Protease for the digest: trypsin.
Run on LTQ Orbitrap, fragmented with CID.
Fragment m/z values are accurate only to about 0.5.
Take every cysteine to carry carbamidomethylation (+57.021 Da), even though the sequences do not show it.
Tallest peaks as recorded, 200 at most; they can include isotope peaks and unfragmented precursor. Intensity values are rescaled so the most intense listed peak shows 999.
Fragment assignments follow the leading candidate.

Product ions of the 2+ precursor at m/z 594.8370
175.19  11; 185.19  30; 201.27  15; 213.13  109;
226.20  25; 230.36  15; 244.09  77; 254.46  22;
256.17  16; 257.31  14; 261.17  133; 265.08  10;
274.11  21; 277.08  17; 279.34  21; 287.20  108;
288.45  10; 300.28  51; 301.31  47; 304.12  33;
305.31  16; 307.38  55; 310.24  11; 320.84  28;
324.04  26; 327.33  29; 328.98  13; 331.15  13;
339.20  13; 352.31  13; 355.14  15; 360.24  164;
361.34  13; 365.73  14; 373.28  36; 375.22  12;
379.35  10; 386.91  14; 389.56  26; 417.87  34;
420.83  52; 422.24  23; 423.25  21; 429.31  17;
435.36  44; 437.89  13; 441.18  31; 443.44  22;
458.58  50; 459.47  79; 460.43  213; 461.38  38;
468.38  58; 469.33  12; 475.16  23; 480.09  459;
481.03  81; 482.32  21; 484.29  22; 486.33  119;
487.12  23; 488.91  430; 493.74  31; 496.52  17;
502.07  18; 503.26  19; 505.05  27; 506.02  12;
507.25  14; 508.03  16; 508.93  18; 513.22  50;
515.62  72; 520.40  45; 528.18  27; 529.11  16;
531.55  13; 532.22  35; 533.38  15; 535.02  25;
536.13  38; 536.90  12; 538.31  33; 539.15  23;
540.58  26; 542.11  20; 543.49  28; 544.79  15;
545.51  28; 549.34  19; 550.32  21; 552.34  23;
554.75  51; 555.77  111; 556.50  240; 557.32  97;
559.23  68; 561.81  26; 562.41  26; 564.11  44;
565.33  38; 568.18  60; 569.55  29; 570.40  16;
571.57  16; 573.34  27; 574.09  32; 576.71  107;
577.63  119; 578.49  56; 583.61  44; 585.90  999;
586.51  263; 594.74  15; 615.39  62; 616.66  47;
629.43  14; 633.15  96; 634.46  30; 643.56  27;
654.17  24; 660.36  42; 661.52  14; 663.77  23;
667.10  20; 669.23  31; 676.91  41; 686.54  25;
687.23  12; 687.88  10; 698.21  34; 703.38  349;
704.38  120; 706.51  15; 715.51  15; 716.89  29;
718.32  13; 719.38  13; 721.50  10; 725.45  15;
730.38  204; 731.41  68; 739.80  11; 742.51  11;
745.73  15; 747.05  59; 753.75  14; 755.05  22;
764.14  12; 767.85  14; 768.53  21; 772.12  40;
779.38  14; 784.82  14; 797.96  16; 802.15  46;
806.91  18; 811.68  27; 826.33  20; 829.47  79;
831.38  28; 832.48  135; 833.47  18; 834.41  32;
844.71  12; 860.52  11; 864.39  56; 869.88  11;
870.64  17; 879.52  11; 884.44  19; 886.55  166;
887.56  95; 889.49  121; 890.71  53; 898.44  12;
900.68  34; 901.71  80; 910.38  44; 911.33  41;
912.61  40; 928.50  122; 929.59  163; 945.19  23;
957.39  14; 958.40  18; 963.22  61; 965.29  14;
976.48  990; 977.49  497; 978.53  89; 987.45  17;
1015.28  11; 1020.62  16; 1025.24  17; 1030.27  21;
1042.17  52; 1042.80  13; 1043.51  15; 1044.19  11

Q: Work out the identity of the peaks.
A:
* 261.17 = y2 +NK
* 360.24 = y3 +V
* 556.50 = y5 +PV
* 703.38 = y6 +F
* 832.48 = y7 +E
* 889.49 = y8 +G
* 976.48 = y9 +S
* 488.91 = y9++
* 213.13 = b2 +VL
* 300.28 = b3 +S
* 486.33 = b5 +GE
* 730.38 = b7 +FP
* 829.47 = b8 +V
* 928.50 = b9 +V
* 615.39 = b6-H2O
* 185.19 = a2
* 585.90 = p-H2O++
* 361.34 = y3 13C
* 557.32 = y5 13C
* 704.38 = y6 13C
* 731.41 = b7 13C
* 833.47 = y7 13C
* 977.49 = y9 13C

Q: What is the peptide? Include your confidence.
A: VLSGEFPVVNK
Chance of being right: 99%

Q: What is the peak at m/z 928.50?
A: What appears at m/z 928.50 is b9, namely the first 9 residues (VLSGEFPVV), charge 1+.